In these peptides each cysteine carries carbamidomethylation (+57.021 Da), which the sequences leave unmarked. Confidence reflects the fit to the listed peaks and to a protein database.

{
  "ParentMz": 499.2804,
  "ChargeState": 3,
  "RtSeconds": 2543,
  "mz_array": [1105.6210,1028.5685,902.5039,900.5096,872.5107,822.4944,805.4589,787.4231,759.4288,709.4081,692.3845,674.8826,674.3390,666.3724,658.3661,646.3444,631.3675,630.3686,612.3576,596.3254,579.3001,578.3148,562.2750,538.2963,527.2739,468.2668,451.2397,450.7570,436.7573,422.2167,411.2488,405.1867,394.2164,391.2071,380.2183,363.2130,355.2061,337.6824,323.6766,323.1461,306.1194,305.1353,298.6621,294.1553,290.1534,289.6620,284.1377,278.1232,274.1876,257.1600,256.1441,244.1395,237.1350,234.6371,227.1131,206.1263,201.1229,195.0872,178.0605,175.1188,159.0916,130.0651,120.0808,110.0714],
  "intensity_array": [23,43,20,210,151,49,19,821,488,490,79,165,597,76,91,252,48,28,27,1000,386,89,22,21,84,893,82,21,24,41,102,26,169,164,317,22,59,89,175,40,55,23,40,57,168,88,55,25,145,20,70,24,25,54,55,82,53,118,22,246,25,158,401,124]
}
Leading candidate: FSRPWLLQGHVR
Conf.: very high
PTMs: none
Molecular formula: C70H106N22O15
Calculated mass: 1494.8208 Da
Precursor mass error: -1.0 ppm
Backbone bonds with an ion: 10 of 11
Measured neutral mass: 1494.819 Da
Peaks accounted for: 110.07 (immonium H); 120.08 (immonium F); 159.09 (immonium W); 175.12 (y1); 195.09 (internal GH); 206.13 (y3^2+); 234.64 (y4^2+); 237.14 (internal HV); 244.14 (internal SR); 256.14 (internal PW-28); 257.16 (y2-17); 274.19 (y2); 284.14 (internal PW); 290.15 (y5-17^2+); 294.16 (internal GHV); 298.66 (y5^2+); 323.15 (internal QGH); 355.21 (y6^2+); 363.21 (a3); 391.21 (b3); 394.22 (b6^2+); 411.25 (y3); 422.22 (internal QGHV); 450.76 (b7^2+); 451.24 (y4-17); 468.27 (y4); 527.27 (internal SRPW); 579.30 (y5-17); 596.33 (y5); 631.37 (y10^2+); 646.34 (a5); 666.37 (y11-17^2+); 674.34 (b5); 674.88 (y11^2+); 692.38 (y6-17); 709.41 (y6); 759.43 (a6); 787.42 (b6); 805.46 (y7-17); 822.49 (y7); 872.51 (a7); 900.51 (b7); 1028.57 (b8); 1105.62 (y9)

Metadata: The sample material stems from Homo sapiens. MS/MS fragmentation: HCD.